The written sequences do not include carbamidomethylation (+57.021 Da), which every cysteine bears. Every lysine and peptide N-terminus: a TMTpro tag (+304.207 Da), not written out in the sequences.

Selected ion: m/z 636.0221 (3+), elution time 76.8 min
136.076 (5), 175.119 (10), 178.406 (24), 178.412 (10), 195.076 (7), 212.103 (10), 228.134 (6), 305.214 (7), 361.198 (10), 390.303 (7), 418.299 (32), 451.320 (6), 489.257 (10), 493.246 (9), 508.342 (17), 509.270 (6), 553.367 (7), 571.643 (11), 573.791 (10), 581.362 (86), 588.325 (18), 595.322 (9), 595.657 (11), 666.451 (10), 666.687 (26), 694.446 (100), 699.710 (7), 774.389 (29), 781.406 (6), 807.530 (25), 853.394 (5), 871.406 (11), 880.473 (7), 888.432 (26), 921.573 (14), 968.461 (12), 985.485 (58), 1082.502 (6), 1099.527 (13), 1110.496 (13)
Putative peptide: LYLINPNGEVQWR (99%)
Error: +0.6 ppm
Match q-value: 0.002
Protein's organism: Homo sapiens
Assignments: imm Y at 136.076, y1 at 175.119, internal NP at 212.103, internal IN at 228.134, cleaved tag at 305.214, y2 at 361.198, a1 at 390.303, b1 at 418.299, y3 at 489.257, y8++ at 493.246, a2 at 553.367, b2 at 581.362, y4 at 588.325, a3 at 666.451, b3 at 694.446, y6 at 774.389, b4 at 807.530, y7-NH3 at 871.406, y7 at 888.432, b5 at 921.573, y8-NH3 at 968.461, y8 at 985.485, y9-NH3 at 1082.502, y9 at 1099.527

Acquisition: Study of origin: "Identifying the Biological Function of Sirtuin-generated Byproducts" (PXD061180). The biological material was derived from Homo sapiens. Conditions of this sample: strain: HCT116; material: cell lysate; extract: soluble fraction after 48-58 °C heat gradient; multiplexed treatments: water control, O-acetyl-ADP-ribose, ADP-ribose, nicotinamide, NAD, AMP (1 mM each). Cleaved with trypsin. Instrument used: Orbitrap Fusion Lumos. Fragmentation used: HCD.